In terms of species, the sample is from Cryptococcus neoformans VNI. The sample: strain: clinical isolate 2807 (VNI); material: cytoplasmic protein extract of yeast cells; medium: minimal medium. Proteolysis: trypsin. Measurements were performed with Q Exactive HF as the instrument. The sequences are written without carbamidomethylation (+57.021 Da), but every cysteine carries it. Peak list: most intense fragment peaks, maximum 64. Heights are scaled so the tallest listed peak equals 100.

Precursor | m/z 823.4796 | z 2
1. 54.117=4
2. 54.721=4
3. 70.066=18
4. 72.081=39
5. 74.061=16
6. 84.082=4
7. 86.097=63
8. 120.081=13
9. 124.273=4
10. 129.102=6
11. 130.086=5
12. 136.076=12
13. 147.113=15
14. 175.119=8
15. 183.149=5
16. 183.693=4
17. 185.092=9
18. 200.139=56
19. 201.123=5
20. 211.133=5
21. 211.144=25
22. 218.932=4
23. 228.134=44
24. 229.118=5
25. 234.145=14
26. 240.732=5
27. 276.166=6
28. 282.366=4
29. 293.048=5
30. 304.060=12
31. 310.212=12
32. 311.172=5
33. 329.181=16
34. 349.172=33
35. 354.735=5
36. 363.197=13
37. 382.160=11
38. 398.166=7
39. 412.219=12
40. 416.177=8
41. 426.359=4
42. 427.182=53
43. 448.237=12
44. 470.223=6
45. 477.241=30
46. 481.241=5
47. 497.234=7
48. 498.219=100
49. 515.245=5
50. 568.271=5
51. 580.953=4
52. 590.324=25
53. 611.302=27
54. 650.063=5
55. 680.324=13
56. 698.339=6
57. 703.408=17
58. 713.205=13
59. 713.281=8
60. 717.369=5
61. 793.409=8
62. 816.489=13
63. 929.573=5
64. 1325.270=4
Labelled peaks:
74.061  immonium T
86.097  immonium L/I
175.119  y(1)
200.139  a(2)
228.134  b(2)
276.166  y(2)
311.172  b(3)-H2O
329.181  b(3)
363.197  y(3)
412.219  b(4)-H2O
477.241  y(4)
590.324  y(5)
703.408  y(6)
816.489  y(7)
929.573  y(8)
Possible peptides:
1) NLTTSSLLLILNSTR 0.99
PTMs: none | Molecular formula: C71H128N20O24 | Theoretical neutral mass: 1644.9410 Da | Mass error: +2.2 ppm | Explained intensity: 36% | From protein: Actin-related protein 2/3 complex subunit 5 (CNAG_00318, J9VEK8) | Protein positions: 77-91 | Order taken from the database: N1-L2, T4-L7